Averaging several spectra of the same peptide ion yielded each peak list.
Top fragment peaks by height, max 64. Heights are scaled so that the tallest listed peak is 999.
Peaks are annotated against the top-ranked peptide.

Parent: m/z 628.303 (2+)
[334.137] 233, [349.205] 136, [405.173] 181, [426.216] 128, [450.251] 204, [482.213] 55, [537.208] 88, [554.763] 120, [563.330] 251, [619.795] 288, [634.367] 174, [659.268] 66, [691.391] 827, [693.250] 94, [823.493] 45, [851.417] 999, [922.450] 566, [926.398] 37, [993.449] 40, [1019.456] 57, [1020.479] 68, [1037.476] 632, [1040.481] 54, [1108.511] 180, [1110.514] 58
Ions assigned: 349.21 = y3; 450.25 = y4; 563.33 = y5; 634.37 = y6; 691.39 = y7; 851.42 = y8; 426.22 = y8²⁺; 922.45 = y9; 1037.48 = y10; 1108.51 = y11; 554.76 = y11²⁺; 334.14 = b3; 405.17 = b4; 693.25 = b7; 1019.46 = y10-H2O; 619.80 = precursor-NH3²⁺
Shortlist:
* FAN(deam)AC(cam)GAITTTK (99%)
Modifications: deamidation on N3 and carbamidomethylation on C5
Calculated mass: 1254.5914 Da
Intensity explained: 91%
Backbone bonds with an ion: 9 of 11
Source protein: Fructokinase-1 (FRK1, Q6XZ79)
Protein positions: 292-303
Species: Zea mays
Stretches of unproven order: T10-K12

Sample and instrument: The origin of the sample is Zea mays. The data were collected using CID fragmentation.